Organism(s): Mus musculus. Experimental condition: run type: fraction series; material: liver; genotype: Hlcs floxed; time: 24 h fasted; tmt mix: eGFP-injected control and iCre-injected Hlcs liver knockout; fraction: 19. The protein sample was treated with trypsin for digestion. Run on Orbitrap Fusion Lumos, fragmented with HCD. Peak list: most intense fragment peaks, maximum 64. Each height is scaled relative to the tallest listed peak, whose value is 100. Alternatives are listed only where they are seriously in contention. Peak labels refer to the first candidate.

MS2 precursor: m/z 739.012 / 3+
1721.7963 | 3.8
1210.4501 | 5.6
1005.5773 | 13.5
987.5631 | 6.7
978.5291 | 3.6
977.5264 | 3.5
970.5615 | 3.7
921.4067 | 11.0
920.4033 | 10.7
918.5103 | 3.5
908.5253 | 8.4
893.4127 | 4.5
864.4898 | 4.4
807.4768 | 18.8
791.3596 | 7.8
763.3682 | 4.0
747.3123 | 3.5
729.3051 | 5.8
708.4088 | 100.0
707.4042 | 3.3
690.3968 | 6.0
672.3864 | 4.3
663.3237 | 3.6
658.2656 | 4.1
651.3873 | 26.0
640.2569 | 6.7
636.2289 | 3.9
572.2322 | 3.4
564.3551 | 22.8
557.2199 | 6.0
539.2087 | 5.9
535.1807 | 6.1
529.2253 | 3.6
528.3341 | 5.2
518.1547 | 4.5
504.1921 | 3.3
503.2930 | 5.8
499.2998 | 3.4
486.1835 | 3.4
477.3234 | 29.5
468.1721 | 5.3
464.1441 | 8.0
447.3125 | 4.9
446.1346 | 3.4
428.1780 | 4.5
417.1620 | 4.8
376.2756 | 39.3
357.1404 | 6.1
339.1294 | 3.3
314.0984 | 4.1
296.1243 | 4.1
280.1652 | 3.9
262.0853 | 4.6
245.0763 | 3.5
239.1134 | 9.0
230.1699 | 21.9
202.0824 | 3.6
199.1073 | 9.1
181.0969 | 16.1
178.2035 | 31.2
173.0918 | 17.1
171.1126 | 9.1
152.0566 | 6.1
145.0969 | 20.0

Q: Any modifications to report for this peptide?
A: Yes, the peptide has oxidation on M9 and a TMT 6/10/11-plex tag on K20.

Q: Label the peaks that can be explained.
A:
145.0969 → a2
171.1126 → int PT-28
173.0918 → b2
181.0969 → int PT-18
199.1073 → int PT
202.0824 → int NS
230.1699 → intact tag
245.0763 → int ED
262.0853 → int M(ox)N
376.2756 → y1
417.1620 → b4
464.1441 → int M(ox)NSD
477.3234 → y2
486.1835 → b5-18
503.2930 → y8(2+)
504.1921 → b5
557.2199 → b6-18
564.3551 → y3
651.3873 → y4
658.2656 → b7-18
690.3968 → y5-18
708.4088 → y5
729.3051 → b8-18
747.3123 → b8
807.4768 → y6
908.5253 → y7
987.5631 → y8-18
1005.5773 → y8
1210.4501 → b12

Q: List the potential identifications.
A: TAEDSATAM(ox)NSDPTVGSSTK(tmt)
How sure: secure, 99%

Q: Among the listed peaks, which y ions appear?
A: y1, y2, y3, y4, y5, y6, y7 and y8.

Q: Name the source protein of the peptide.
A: RNA-binding protein 47 (Rbm47, Q91WT8), residues 2 to 21.